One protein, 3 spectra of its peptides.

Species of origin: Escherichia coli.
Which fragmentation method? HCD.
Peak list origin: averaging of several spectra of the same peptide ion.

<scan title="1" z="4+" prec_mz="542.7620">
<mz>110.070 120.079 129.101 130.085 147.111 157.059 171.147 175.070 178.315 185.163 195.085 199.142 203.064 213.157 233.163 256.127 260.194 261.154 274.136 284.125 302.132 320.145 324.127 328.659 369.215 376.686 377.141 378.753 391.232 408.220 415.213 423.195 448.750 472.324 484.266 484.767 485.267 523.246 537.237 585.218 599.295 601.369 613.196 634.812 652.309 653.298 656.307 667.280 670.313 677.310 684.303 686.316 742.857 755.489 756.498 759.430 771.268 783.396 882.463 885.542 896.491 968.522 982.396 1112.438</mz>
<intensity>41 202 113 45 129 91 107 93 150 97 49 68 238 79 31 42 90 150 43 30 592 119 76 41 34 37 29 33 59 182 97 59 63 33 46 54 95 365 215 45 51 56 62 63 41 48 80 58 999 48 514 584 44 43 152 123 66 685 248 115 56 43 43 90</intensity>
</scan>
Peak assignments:
mz,ion
147.11,y1 +K
260.19,y2 +L
391.23,y3 +M
601.37,y5 +PI
759.43,y7 +GT
896.49,y8 +H
448.75,y8^2
484.27,y9^2 +A
599.30,y11^2 +DD
634.81,y12^2 +A
686.32,y13^2 +C
742.86,y14^2 +I
195.09,b2 +GH
324.13,b3 +E
423.20,b4 +V
537.24,b5 +N
684.30,b6 +F
129.10,y1-H2O
130.09,y1-NH3
677.31,y13-H2O^2
667.28,b6-NH3
656.31,a6
256.13,int. GTP
369.22,int. GTPI
110.07,imm H
120.08,imm F
484.77,y9^2 M+1
Peptide candidates: {"GHEVNFICADDAHGTPIMLK": "99%"}

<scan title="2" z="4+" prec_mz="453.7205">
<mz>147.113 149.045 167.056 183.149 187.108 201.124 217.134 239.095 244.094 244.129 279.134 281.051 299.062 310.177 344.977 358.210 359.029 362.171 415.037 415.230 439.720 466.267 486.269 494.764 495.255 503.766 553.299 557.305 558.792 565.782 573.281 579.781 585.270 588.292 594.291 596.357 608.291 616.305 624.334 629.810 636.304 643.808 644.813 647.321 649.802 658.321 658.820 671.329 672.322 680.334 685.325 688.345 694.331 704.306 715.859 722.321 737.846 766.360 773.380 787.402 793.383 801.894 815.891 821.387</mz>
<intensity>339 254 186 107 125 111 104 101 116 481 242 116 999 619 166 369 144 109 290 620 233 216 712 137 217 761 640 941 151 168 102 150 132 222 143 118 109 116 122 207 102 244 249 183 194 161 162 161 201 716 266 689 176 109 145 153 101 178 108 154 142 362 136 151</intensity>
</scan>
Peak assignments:
mz,ion
147.11,y1 +K
358.21,y4 +PGG
415.23,y5 +G
486.27,y6 +A
557.31,y7 +A
688.35,y8 +M
821.39,b7
439.72,b8^2 +G
187.11,y2-NH3
244.13,y3-NH3
671.33,y8-NH3
680.33,y15-H2O^2
588.29,b5-NH3
Peptide candidates: {"MRFGISEGM[+15.9949]VMAAGPGGK": "85%", "M[+15.9949]RFGISEGMVMAAGPGGK": "10%"}
Same sequence; the site is what is uncertain.

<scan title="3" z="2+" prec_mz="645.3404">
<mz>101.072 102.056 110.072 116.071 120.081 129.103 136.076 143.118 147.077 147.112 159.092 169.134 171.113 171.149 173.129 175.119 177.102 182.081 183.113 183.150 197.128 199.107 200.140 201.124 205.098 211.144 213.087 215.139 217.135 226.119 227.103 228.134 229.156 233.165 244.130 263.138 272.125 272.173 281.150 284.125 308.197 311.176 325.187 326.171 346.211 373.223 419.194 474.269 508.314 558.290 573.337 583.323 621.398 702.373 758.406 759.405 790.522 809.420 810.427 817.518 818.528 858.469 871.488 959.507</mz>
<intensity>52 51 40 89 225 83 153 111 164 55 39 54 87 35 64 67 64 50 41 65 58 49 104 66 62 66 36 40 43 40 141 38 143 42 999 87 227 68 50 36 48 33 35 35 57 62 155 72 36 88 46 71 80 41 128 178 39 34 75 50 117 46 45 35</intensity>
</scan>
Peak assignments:
mz,ion
147.11,y1 +K
346.21,y4 +AGA
558.29,y6 +PD
758.41,y8 +LS
871.49,y9 +L
272.13,b2 +[+43.0058]-DI
419.19,b3 +F
129.10,y1-H2O
200.14,y2-H2O
201.12,y2-NH3
244.13,a2
284.13,int. PDA
120.08,imm F
Peptide candidates: {"[+43.0058]-DIFLLSPDAGAK": "99%"}

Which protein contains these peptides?
Methionine--tRNA ligase (metG, P00959).

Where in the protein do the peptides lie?
GHEVNFICADDAHGTPIMLK (43-62), MRFGISEGMVMAAGPGGK (642-659), DIFLLSPDAGAK (660-671).

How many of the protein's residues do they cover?
Coverage 7% (50/677 residues).